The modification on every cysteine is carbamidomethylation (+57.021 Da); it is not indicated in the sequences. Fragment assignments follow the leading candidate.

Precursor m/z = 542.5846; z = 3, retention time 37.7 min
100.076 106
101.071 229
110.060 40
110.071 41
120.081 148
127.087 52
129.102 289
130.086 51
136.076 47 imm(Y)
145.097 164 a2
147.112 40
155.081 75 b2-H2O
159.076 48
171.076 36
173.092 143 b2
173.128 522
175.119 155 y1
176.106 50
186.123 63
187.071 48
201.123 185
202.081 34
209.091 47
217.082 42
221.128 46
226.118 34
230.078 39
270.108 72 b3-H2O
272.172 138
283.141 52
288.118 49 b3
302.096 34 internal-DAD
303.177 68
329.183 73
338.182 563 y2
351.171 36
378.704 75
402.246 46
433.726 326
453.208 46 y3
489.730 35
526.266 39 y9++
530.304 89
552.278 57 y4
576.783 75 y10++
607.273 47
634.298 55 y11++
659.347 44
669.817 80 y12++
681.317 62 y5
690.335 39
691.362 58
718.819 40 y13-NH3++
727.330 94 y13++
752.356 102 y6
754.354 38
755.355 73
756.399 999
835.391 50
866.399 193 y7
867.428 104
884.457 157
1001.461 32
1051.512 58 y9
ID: ATDADTGKNAEVDYR
Probability: 99%
Modifications: none | Chemical formula: C66H104N20O28 | Taxon: Mus musculus | Neutral mass: 1624.732 Da | Residues whose order the peaks leave open: A1-T2, G7-K8
Probably co-isolated: SIQPEQVQR, 2+, precursor 542.79. Ions: b2 201.123, y2 303.177, b3 329.183, y3 402.246, y4 530.304, y5 659.347, y6 756.399, y7 884.457

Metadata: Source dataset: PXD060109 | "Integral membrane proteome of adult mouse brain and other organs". Sample from Mus musculus. Experimental condition: genotype: wild type; material: forebrain; extract: integral membrane fraction (carbonate-extracted); time: adult. enzyme=trypsin.